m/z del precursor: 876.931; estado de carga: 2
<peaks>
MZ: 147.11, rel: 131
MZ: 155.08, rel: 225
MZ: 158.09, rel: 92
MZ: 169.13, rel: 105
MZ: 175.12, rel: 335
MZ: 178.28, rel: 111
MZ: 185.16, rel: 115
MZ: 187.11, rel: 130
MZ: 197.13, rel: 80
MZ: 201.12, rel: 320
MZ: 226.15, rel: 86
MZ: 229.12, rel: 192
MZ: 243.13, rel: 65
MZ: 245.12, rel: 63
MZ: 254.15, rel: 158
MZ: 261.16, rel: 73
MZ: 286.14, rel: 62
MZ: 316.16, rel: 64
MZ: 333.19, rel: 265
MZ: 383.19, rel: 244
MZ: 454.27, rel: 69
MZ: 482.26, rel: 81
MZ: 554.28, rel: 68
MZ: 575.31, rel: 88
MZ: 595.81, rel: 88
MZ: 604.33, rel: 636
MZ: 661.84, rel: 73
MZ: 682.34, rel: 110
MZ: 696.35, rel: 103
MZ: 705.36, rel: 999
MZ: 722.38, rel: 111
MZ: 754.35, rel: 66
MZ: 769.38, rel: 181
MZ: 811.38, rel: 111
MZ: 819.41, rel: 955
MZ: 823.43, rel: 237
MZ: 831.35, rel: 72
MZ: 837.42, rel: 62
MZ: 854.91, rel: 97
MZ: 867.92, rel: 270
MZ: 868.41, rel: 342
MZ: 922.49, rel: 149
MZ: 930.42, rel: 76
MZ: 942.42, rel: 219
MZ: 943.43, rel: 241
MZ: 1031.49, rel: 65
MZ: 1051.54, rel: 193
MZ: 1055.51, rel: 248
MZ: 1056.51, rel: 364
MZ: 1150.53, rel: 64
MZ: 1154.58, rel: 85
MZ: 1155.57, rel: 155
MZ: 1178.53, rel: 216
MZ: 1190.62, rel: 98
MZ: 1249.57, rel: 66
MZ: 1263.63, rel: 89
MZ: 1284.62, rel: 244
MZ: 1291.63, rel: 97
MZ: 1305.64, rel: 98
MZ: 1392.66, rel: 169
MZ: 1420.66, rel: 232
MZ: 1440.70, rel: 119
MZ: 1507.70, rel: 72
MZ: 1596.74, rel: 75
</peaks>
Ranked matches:
1. DLDSDREVTFLEASR, probability 0.90
Modifications: none | Elemental formula: C73H117N21O29 | Calculated mass: 1751.8326 Da | Explained intensity: 63% | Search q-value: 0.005 | Residues whose order the peaks leave open: A13-S14
Explained peaks:
m/z 158.09: y1-NH3+
m/z 175.12: y1+
m/z 201.12: a2+
m/z 229.12: b2+
m/z 243.13: int LE
m/z 245.12: y2-NH3+
m/z 261.16: int FL
m/z 316.16: y3-NH3+
m/z 333.19: y3+
m/z 575.31: y5+
m/z 595.81: y10-NH3++
m/z 604.33: y10++
m/z 661.84: y11++
m/z 696.35: y12-H2O++
m/z 705.36: y12++
m/z 722.38: y6+
m/z 754.35: y13-NH3++
m/z 819.41: y14++
m/z 823.43: y7+
m/z 831.35: b7+
m/z 867.92: p-H2O++
m/z 868.41: p-NH3++
m/z 922.49: y8+
m/z 930.42: b8+
m/z 1051.54: y9+
m/z 1150.53: a10+
m/z 1178.53: b10+
m/z 1190.62: y10-NH3+
m/z 1263.63: a11+
m/z 1291.63: b11+
m/z 1305.64: y11-NH3+
m/z 1392.66: y12-NH3+
m/z 1420.66: b12+
m/z 1507.70: y13-NH3+

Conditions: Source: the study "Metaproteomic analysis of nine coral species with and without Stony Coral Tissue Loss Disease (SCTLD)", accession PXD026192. Experimental condition: organism: Pseudodiploria clivosa; material: coral nubbin (tissue with skeleton). The peptides come from proteins digested with trypsin. Data acquired on Orbitrap Fusion Lumos.